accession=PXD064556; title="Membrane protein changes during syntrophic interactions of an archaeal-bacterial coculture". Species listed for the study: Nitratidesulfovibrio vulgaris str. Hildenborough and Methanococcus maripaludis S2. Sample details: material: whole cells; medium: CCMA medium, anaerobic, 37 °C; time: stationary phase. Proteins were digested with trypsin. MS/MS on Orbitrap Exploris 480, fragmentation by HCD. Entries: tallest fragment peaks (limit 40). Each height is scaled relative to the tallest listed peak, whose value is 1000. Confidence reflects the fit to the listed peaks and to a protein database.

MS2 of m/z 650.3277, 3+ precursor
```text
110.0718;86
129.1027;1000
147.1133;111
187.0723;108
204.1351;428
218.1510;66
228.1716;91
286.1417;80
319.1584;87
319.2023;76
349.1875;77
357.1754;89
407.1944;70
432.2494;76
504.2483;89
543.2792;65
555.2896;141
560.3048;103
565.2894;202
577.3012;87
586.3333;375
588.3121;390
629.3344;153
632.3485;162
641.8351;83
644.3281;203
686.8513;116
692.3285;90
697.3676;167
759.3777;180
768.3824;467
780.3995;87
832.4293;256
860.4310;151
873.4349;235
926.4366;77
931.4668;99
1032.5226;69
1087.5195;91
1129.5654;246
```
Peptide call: ADVKYDKPTAYHQLDGK [90%]
Modifications: none
Formula: C87H133N23O28
Calculated mass: 1947.9690 Da
Error: -4.0 ppm
Explained intensity: 83%
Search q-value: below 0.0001
From protein: DNA-directed RNA polymerase subunit Rpo1N (rpoA1, Q6LXI8)
Protein positions: 157-173
Measured neutral mass: 1947.961 Da
Order not shown by the fragments: A1-D2, L14-D15
Peak assignments:
```text
110.0718;86 "immonium H"
129.1027;1000 "y1-H2O"
147.1133;111 "y1"
187.0723;108 "b2"
204.1351;428 "y2"
218.1510;66 "unknown"
228.1716;91 "int VK"
286.1417;80 "b3"
319.1584;87 "unknown"
319.2023;76 "unknown"
349.1875;77 "y6 2+"
357.1754;89 "unknown"
407.1944;70 "int KYD"
432.2494;76 "y4"
504.2483;89 "int YDKP"
543.2792;65 "y5-NH3"
555.2896;141 "y14 3+"
560.3048;103 "y5"
565.2894;202 "y10 2+"
577.3012;87 "b5"
586.3333;375 "unknown"
588.3121;390 "y15 3+"
629.3344;153 "y11 2+"
632.3485;162 "unknown"
641.8351;83 "unknown"
644.3281;203 "precursor-H2O 3+"
686.8513;116 "y12 2+"
692.3285;90 "b6"
697.3676;167 "y6"
759.3777;180 "b13 2+"
768.3824;467 "y13 2+"
780.3995;87 "unknown"
832.4293;256 "y14 2+"
860.4310;151 "y7"
873.4349;235 "b15 2+"
926.4366;77 "unknown"
931.4668;99 "y8"
1032.5226;69 "y9"
1087.5195;91 "unknown"
1129.5654;246 "y10"
```